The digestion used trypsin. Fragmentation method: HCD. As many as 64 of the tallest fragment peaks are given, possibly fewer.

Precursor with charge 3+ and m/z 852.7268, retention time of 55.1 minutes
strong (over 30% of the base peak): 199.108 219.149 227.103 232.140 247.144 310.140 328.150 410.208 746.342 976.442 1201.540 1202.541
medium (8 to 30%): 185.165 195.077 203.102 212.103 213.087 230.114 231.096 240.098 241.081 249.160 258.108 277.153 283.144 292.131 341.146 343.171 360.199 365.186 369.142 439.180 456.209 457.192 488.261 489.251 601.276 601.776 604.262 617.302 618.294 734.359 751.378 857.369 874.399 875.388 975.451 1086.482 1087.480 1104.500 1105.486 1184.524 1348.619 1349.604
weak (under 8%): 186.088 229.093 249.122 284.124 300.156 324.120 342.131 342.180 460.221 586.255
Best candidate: VFYLGGNPETEFPETQEEQQGR at M+1
ID confidence: 90%
Other possibilities: nothing close
PTMs: none | Elemental formula: C112H163N29O40 | Monoisotopic mass: 2554.1612 Da | Share of listed intensity explained: 82% | Bonds covered: 13 of 21 | Measured neutral mass: 2555.159 Da (M+1 peak)
Annotation:
y2 232.140
y3 360.199
y4 488.261
y5 617.302
y6 746.342
y7 874.399
y8 975.451
y9 1104.500
y10 1201.540
y10 2+ 601.276
y11 1348.619
b2 247.144
b3 410.208
b7 751.378
y3-NH3 343.171
y7-NH3 857.369
y9-H2O 1086.482
y9-NH3 1087.480
y10-NH3 1184.524
b7-NH3 734.359
a2 219.149
internal QG 186.088
internal PE-CO 199.108
internal ET-CO 203.102
internal NP 212.103
internal ET-H2O 213.087
internal PE 227.103
internal GGN 229.093
internal TQ 230.114
internal ET 231.096
internal QE-H2O 240.098
internal YL-CO 249.160
internal QE 258.108
internal YL 277.153
internal PET-H2O 310.140
internal PET 328.150
internal NPE 341.146
internal LGGN 342.180
internal PETQ 456.209
internal PETE 457.192
internal PETEF 604.262
y10 2+ 13C 601.776
y10 13C 1202.541